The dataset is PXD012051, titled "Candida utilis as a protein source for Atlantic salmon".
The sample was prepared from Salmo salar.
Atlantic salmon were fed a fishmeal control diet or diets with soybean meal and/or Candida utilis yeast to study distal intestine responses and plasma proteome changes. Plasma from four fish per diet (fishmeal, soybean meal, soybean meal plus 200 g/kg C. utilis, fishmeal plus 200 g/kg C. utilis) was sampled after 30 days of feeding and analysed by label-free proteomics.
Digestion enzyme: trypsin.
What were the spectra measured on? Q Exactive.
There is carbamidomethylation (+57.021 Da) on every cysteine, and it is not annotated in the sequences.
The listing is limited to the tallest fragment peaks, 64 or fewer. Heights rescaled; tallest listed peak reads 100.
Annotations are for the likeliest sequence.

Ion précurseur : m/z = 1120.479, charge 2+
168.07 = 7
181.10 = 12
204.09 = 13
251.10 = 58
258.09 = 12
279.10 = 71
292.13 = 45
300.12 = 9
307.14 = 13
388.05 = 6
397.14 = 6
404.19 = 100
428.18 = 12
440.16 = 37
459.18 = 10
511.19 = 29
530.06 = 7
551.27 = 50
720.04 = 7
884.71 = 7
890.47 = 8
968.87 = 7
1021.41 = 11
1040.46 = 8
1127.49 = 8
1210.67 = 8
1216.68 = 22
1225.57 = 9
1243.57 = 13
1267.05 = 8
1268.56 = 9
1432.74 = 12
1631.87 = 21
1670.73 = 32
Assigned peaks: 404.19 -> y3 | 279.10 -> b2 | 251.10 -> a2 | 551.27 -> y4 | 292.13 -> int. YQ | 1670.73 -> y14 | 307.14 -> y2 | 1243.57 -> y10 | 428.18 -> int. QPSD | 258.09 -> int. PC | 300.12 -> int. PSD | 1225.57 -> y10-H2O
Match: DYYQPSDQAETEYVFPCK
Match probability: 90%
Mods: only the fixed ones
Calculated monoisotopic mass: 2238.9416 Da
Backbone bonds with an ion: 6 of 17
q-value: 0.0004
Order taken from the database: D1-Y2, Y3-Q4, P5-Q8, A9-V14, C17-K18